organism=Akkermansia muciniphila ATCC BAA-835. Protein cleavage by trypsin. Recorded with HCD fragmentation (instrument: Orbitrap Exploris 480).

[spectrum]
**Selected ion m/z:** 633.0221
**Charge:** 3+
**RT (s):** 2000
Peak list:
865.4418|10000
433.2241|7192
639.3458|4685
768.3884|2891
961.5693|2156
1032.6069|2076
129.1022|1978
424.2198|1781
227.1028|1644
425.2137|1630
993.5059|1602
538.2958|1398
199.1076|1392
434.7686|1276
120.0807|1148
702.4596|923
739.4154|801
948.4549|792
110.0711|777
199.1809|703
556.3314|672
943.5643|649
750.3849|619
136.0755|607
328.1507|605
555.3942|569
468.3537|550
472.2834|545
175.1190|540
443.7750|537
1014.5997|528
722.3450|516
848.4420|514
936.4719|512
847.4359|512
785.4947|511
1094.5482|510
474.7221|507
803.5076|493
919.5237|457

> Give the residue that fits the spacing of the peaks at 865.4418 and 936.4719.
Gap: 71.0301 | Match: alanine (A) | Residue mass: 71.0371

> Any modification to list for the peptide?
No, none.

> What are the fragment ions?
y1 at 175.1190 | y3 at 425.2137 | y4 at 538.2958 | y5 at 639.3458 | y6 at 768.3884 | y7 at 865.4418 | y7++ at 433.2241 | y8 at 936.4719 | y9 at 993.5059 | y10 at 1094.5482 | b4 at 468.3537 | b6 at 702.4596 | b7 at 803.5076 | b9 at 961.5693 | b10 at 1032.6069 | y6-H2O at 750.3849 | y7-H2O at 847.4359 | y7-H2O++ at 424.2198 | b7-H2O at 785.4947 | b8-H2O++ at 443.7750 | b9-H2O at 943.5643 | b9-H2O++ at 472.2834 | b10-H2O at 1014.5997 | b11-H2O++ at 556.3314 | int. PE-CO at 199.1076 | int. PE at 227.1028 | int. PET at 328.1507 | imm. F at 120.0807 | imm. Y at 136.0755 | y7-H2O M+1 at 848.4420

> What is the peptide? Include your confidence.
KLILSFTTGAPETLYSR - 99%

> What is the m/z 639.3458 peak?
That peak, m/z 639.3458, is y5: the last 5 residues (TLYSR), charge 1+.

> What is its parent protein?
NAD(P)H dehydrogenase (Quinone) (Amuc_1809, B2UN16), residues 102 to 118.